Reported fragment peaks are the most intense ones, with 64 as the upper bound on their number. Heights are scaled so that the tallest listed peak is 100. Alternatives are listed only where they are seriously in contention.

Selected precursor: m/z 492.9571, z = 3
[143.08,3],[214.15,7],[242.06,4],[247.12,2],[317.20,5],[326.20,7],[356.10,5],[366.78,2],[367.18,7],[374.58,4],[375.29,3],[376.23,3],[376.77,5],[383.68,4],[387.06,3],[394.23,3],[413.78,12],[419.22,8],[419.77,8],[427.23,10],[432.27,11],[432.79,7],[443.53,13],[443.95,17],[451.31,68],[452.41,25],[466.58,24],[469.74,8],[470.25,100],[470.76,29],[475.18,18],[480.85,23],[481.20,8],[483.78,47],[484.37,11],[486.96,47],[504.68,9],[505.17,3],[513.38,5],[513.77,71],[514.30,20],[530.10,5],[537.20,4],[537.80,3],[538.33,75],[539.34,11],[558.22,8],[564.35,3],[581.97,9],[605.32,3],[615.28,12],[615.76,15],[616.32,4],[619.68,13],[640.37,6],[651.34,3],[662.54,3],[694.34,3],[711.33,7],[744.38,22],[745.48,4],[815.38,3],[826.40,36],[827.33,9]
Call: (tmtpro)-TSFADLSK(tmtpro)
Assignment confidence: 99%
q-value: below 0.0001; Protein match: ABC transporter (Iron.B12.siderophore.hemin), periplasmic substrate-binding component (KY5_0613c, A0A291Q1L7); Protein positions: 270-277; Taxon: Streptomyces formicae; Observed mass: 1475.849 Da
Explained peaks:
470.25,b6^2
538.33,y2
513.77,b7^2
451.31,y1
486.96,prec-18^3
483.78,y6-18^2
826.40,b5
452.41,y1 iso1
475.18,b2-18
413.78,b5^2
539.34,y2 iso1
827.33,b5 iso1
504.68,b7-18^2
419.22,y5^2
711.33,b4
640.37,b3
383.68,y4^2
651.34,y3

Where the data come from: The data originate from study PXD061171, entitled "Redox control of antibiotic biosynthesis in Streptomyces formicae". Source species: Streptomyces formicae. Protease used: trypsin. MS instrument: Orbitrap Eclipse | fragmentation: CID. Low-resolution MS/MS; allow 0.5 m/z on fragment masses.